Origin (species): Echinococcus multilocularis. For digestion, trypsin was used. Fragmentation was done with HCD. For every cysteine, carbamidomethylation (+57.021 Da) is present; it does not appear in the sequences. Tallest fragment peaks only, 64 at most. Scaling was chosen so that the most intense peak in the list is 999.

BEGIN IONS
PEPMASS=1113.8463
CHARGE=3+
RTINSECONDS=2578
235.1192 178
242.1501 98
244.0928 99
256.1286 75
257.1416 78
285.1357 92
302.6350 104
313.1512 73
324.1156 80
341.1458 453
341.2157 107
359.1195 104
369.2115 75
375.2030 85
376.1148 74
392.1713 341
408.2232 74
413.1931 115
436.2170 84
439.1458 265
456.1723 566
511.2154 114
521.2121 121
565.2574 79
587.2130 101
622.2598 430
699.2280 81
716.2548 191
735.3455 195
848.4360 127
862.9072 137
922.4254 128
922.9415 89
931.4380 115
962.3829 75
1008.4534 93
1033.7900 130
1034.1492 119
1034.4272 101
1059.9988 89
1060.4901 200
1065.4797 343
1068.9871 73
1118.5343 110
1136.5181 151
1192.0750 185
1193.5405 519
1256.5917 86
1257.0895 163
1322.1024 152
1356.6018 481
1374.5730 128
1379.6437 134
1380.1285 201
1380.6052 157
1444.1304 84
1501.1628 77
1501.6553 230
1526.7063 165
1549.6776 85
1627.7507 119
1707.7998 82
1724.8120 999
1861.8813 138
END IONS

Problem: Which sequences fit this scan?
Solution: AGLPNEDMEFVQFHPTGIYGAGCLITEGCR (99%)

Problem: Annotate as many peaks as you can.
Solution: 392.1713 -> y3; 521.2121 -> y4; 622.2598 -> y5; 735.3455 -> y6; 848.4360 -> y7; 1008.4534 -> y8; 1065.4797 -> y9; 1136.5181 -> y10; 1193.5405 -> y11; 1356.6018 -> y12; 1526.7063 -> y14; 1627.7507 -> y15; 1724.8120 -> y16; 862.9072 -> y16++; 1861.8813 -> y17; 931.4380 -> y17++; 1068.9871 -> y19++; 1118.5343 -> y20++; 1192.0750 -> y21++; 1256.5917 -> y22++; 1322.1024 -> y23++; 1444.1304 -> y25++; 1501.1628 -> y26++; 1549.6776 -> y27++; 242.1501 -> b3; 1707.7998 -> y16-NH3; 922.4254 -> y17-H2O++; 1059.9988 -> y19-H2O++; 1060.4901 -> y19-NH3++; 436.2170 -> b5-NH3; 565.2574 -> b6-NH3; 235.1192 -> int HP; 244.0928 -> int NE; 256.1286 -> int PTG; 257.1416 -> int FH-CO; 285.1357 -> int FH; 341.1458 -> int PNE; 359.1195 -> int NED; 369.2115 -> int PTGI; 375.2030 -> int FVQ; 376.1148 -> int EDM; 413.1931 -> int QFH; 456.1723 -> int PNED; 587.2130 -> int PNEDM; 716.2548 -> int PNEDME; 1257.0895 -> y22++ isotope; 1501.6553 -> y26++ isotope

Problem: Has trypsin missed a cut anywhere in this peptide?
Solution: Missed sites: 0.

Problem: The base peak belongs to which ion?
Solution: You are looking at y16 at m/z 1724.8120, which corresponds to the last 16 residues (PTGIYGAGCLITEGCR), charge 1+.

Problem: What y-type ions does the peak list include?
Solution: y3, y4, y5, y6, y7, y8, y9, y10, y11, y12, y14, y15, y16, y17, y19, y20, y21, y22, y23, y25, y26 and y27.

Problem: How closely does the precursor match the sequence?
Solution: With a calculated m/z of 1113.8459, the error comes to +0.4 ppm.